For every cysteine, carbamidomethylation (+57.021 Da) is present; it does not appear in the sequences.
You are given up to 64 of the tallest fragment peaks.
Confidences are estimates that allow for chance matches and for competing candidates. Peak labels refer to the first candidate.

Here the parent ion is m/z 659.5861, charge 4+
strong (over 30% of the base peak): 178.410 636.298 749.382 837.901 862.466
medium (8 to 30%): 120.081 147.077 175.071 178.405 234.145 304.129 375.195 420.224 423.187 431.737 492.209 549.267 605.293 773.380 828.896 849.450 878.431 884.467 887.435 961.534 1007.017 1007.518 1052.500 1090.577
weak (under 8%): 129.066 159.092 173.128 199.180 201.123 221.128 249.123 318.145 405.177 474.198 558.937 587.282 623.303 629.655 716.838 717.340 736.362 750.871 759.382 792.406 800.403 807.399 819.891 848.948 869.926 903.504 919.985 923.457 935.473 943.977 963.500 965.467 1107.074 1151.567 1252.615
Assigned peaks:
234.145: y2
420.224: y3
549.267: y4
636.298: y5
749.382: y6
375.195: y6++
862.466: y7
431.737: y7++
961.534: y8
1090.577: y9
792.406: y13++
848.948: y14++
884.467: y15++
919.985: y16++
963.500: y17++
1007.017: y18++
1107.074: y20++
175.071: b2
423.187: b4
623.303: b6
716.838: b14++
773.380: b15++
837.901: b16++
887.435: b17++
943.977: b18++
304.129: b3-H2O
405.177: b4-H2O
492.209: b5-H2O
605.293: b6-H2O
828.896: b16-H2O++
878.431: b17-H2O++
147.077: a2
173.128: SL-CO internal
201.123: SL internal
221.128: FT-CO internal
249.123: FT internal
120.081: immonium F
159.092: immonium W
717.340: b14++ isotope
849.450: y14++ isotope
1007.518: y18++ isotope
Peptide call: SSFTSLSSAAIDHQIEVLLSEWSK - 99%
Modified residues: none
Chemical formula: C117H183N29O40
Calculated mass: 2634.3177 Da
Precursor mass error: -0.9 ppm
Protein match: DmX-like protein 1 (DMXL1, Q9Y485)
Peptide ends: one end was not made by the enzyme

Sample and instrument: The sample was obtained from Homo sapiens. Sample conditions: strain: U2OS; material: cells; genotype: DMXL1-mNeonGreen tagged; extract: anti-mNeonGreen immunoprecipitate, DSSO cross-linked peptides. Digestion enzyme: trypsin. MS instrument: Orbitrap Fusion Lumos | fragmentation: HCD.